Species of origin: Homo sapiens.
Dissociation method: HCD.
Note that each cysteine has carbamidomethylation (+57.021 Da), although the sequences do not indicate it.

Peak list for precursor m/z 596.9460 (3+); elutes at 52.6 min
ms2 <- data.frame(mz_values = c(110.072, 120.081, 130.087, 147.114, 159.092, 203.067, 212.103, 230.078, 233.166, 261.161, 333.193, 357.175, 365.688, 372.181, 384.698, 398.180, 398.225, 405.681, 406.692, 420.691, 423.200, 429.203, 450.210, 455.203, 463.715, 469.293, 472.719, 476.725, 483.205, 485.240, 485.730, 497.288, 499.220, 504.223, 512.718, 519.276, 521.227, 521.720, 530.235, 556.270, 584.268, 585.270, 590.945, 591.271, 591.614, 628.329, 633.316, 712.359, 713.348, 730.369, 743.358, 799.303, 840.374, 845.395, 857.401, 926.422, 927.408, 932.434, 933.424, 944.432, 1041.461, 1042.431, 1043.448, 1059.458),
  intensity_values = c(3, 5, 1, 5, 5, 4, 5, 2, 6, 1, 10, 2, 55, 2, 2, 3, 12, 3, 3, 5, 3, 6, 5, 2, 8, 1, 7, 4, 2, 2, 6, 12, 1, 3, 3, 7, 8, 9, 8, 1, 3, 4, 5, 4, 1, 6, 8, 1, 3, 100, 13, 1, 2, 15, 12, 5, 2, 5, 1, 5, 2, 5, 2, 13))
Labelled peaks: y1 (147.114), y2 (333.193), y3 (519.276), y4 (633.316), y5 (730.369), y5 2+ (365.688), y6 (845.395), y6 2+ (423.200), y7 (932.434), b2 (261.161), b3 (398.225), b4 (497.288), b5 (628.329), b6 (743.358), b6 2+ (372.181), b7 (857.401), b7 2+ (429.203), b8 (944.432), b8 2+ (472.719), b9 (1059.458), b9 2+ (530.235), y1-NH3 (130.087), y5-NH3 (713.348), y5-NH3 2+ (357.175), b7-NH3 (840.374), b7-NH3 2+ (420.691), b8-H2O (926.422), b8-NH3 (927.408), b8-H2O 2+ (463.715), b9-H2O (1041.461), b9-NH3 (1042.431), b9-H2O 2+ (521.227), b9-NH3 2+ (521.720), a2 (233.166), a4 (469.293), precursor-H2O 3+ (590.945), precursor-NH3 3+ (591.271), int SD (203.067), int PN (212.103), int DN (230.078), int PNW (398.180), int HVMD (483.205), int PNWW (584.268), Imm-H (110.072), Imm-F (120.081), Imm-W (159.092)
Possible peptides:
  FIHVMDNSDPNWWK (high, 99%)
Modified residues: none | Calculated monoisotopic mass: 1787.8090 Da | Error: +4.0 ppm | Share of listed intensity explained: 90% | Backbone bonds with an ion: 12 of 13 | Taxon: Homo sapiens | Measured neutral mass: 1787.816 Da